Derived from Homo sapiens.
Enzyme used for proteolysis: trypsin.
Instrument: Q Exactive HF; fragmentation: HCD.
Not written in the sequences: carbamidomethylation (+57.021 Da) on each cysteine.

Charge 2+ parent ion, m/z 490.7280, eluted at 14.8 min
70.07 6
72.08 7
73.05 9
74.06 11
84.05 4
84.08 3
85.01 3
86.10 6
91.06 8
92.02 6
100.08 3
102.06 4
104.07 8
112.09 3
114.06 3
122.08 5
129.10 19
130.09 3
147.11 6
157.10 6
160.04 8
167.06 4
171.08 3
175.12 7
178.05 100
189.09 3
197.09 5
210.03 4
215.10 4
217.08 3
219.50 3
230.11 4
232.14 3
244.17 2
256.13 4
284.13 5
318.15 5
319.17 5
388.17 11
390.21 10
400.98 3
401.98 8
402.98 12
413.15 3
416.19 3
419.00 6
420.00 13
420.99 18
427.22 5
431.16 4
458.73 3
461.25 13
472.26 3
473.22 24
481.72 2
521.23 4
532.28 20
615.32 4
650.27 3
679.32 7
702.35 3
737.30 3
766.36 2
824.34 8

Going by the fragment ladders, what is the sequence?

The uncharged mass of the precursor at m/z 490.7280 (2+) is 979.441 Da.

y ions in order from the C-terminus, measured from water plus a proton (19.018):
y1 175.12: +156.10 = R
y2 232.14: +57.02 = G
y3 319.17: +87.03 = S
y4 390.21: +71.04 = A
y5 461.25: +71.04 = A
y6 532.28: +71.03 = A
y7 679.32: +147.04 = M(+15.99)
y8 766.36: +87.04 = S
From the final y ion to the full peptide (MH+): 214.09 = possibly D + V

With a proton (1.007) as the starting point, the b ladder from the N-terminus reads:
b1 114.06: +113.05 = A with the terminal +42.01
b2 215.10: +101.04 = T

Calculated mass 979.439 Da; matched peptide (+42.01)-ATSM(+15.99)AAASGR.

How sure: high, 99%
Explained peaks:
y6: 532.28
y5: 461.25
imm. T: 74.06
y4: 390.21
y7: 679.32
y1: 175.12
b2-H2O: 197.09
y3: 319.17
b3-H2O: 284.13
b4-H2O: 431.16
y7-CH4SO: 615.32
b2: 215.10
precursor-CH4SO++: 458.73
y2: 232.14
b1: 114.06
imm. R-NH3: 112.09
precursor-H2O++: 481.72
y8: 766.36
Probably mixed in: GVSSESSGDR [z=2] - b2 157.10, y5 521.23, y6 650.27, y7 737.30, y8 824.34